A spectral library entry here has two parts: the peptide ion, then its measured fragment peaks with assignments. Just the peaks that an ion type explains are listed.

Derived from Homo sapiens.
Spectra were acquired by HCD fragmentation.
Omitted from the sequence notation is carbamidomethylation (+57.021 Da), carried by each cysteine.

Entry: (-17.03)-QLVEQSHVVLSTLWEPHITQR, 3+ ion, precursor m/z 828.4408
110.071 [4] (immonium H) | 159.091 [30] (immonium W)
175.118 [4] (y_1) | 235.118 [5] (PH internal)
327.685 [5] (y_5++) | 376.214 [53] (y_6++)
404.224 [13] (y_3) | 431.730 [4] (y_7-H2O++)
502.266 [8] (b_9++) | 517.306 [12] (y_4)
533.772 [5] (y_8++) | 558.805 [12] (b_10++)
590.317 [5] (y_9++) | 644.341 [4] (b_12-NH3++)
654.365 [11] (y_5) | 751.418 [100] (y_6)
777.387 [4] (a_7) | 790.439 [3] (y_13++)
805.385 [8] (b_7) | 822.765 [4] (precursor-NH3+++)
880.464 [32] (y_7) | 904.443 [18] (b_8)
951.998 [4] (y_16++) | 1003.519 [27] (b_9)
1066.544 [42] (y_8) | 1116.601 [16] (b_10)
1179.613 [5] (y_9) | 1185.626 [10] (b_11-H2O)
1203.615 [4] (b_11) | 1286.681 [19] (b_12-H2O)
1399.744 [10] (b_13-H2O) | 1400.760 [12] (b_13-NH3)
1417.763 [4] (b_13) | 1418.772 [4] (b_13 isotope)
1732.875 [4] (b_15)
Certainty: confident